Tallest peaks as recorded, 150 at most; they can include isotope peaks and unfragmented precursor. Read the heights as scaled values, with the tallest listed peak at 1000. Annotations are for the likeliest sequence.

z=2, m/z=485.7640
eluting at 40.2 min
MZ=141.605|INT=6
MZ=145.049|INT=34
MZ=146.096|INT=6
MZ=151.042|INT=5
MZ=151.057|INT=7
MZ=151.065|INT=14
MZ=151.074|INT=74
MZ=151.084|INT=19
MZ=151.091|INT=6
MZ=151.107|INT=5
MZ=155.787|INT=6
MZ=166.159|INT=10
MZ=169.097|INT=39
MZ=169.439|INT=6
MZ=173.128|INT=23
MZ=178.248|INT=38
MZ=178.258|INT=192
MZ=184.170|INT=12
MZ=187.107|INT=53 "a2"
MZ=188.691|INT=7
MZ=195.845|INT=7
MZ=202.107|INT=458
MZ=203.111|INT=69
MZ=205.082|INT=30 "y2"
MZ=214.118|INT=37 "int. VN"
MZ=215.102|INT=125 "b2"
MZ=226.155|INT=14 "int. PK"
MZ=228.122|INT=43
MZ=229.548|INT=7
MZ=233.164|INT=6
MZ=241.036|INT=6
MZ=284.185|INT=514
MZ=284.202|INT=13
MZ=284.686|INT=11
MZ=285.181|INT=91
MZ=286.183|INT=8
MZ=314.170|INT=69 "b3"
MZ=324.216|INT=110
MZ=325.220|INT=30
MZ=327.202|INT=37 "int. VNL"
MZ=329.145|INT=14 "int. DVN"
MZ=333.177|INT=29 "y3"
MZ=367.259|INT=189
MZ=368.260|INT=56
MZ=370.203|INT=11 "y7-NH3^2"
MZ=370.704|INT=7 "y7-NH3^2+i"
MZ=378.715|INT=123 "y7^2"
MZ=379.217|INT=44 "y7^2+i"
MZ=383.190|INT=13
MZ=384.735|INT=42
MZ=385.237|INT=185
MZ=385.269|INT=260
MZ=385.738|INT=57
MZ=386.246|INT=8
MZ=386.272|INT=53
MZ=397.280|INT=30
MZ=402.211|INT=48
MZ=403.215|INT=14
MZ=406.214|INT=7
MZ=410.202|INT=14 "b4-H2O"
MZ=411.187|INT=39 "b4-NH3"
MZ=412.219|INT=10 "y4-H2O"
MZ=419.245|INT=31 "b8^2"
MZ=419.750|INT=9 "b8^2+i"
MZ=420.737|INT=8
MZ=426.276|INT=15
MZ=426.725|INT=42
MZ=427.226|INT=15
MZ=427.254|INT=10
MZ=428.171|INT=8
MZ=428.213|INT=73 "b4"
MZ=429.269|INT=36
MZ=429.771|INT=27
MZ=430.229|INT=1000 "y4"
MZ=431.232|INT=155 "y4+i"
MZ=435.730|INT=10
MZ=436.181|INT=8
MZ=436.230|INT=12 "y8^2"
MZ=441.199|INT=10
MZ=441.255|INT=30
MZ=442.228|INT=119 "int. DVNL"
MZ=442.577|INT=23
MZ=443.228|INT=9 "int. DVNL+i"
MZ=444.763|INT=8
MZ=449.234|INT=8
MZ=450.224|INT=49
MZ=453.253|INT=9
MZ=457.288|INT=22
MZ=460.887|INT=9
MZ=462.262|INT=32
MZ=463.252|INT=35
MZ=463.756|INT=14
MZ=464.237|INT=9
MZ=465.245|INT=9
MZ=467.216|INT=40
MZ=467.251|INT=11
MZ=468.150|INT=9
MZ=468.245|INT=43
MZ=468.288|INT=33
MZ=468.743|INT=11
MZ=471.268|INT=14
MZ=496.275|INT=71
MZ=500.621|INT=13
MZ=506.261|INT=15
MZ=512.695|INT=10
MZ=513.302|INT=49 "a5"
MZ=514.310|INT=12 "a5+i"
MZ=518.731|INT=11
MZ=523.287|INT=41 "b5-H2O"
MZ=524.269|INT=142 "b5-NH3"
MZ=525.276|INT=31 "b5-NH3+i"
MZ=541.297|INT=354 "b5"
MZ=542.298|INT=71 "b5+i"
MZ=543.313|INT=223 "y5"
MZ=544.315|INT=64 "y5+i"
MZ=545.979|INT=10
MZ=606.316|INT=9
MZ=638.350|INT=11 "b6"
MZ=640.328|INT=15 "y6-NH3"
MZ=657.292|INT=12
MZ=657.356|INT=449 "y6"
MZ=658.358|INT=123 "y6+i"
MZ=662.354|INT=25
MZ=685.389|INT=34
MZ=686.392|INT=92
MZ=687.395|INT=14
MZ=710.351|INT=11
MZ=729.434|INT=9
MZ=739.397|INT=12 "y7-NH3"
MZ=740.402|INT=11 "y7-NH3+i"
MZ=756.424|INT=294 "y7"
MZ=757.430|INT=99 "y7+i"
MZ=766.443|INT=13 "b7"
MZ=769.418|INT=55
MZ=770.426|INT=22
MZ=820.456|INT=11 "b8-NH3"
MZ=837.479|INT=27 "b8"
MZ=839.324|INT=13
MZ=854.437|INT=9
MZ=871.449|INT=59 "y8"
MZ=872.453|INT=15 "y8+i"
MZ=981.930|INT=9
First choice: VDVNLPKAD
Assignment confidence: almost certain, 99%
Modifications: none
Elemental formula: C42H71N11O15
Monoisotopic mass: 969.5131 Da
Error: +0.3 ppm
Share of listed intensity explained: 52%
Backbone bonds with an ion: 8 of 8
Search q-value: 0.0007
Species: Homo sapiens
Observed mass: 969.513 Da
Residues whose order the peaks leave open: none

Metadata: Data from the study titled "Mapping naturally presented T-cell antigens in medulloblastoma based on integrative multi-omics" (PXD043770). Species sampled: Homo sapiens. Sample conditions: material: brain tumor tissue; clinical group: medulloblastoma; extract: HLA class I immunoprecipitation (W6/32). Measurement was carried out with no protease digestion. Instrument: Orbitrap Fusion Lumos; fragmentation: CID.